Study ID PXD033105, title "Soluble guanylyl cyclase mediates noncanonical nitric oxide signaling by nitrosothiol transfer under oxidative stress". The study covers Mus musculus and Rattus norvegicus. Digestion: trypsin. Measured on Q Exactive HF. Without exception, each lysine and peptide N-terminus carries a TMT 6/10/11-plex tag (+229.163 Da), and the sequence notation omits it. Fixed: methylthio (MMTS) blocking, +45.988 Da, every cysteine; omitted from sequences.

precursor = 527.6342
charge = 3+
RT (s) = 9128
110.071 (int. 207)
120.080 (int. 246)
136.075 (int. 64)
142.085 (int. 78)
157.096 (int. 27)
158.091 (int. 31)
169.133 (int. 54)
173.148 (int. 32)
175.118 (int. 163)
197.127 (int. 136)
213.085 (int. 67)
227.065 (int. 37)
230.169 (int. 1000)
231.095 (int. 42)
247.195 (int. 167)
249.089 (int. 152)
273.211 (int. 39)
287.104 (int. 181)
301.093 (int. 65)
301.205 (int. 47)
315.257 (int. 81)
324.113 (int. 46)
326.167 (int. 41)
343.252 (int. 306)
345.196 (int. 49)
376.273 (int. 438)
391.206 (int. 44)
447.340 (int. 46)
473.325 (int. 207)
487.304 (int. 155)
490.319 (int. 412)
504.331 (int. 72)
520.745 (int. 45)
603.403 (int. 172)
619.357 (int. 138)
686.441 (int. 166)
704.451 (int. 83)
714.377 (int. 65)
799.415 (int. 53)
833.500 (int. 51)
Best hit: LFLTEEDQK (very strong)
Chemical formula: C66[13C]8H119N13[15N]2O22; Mass error: -3.5 ppm; Matched intensity: 62%; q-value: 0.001; Precursor neutral mass: 1579.881 Da
Assigned peaks: [(376.273, "y1 +K"), (504.331, "y2 +Q"), (619.357, "y3 +D"), (343.252, "b1 +L"), (490.319, "b2 +F"), (603.403, "b3 +L"), (704.451, "b4 +T"), (833.500, "b5 +E"), (487.304, "y2-NH3"), (686.441, "b4-H2O"), (315.257, "a1"), (213.085, "internal TE-H2O"), (231.095, "internal TE"), (120.080, "imm(F)"), (230.169, "tag ion")]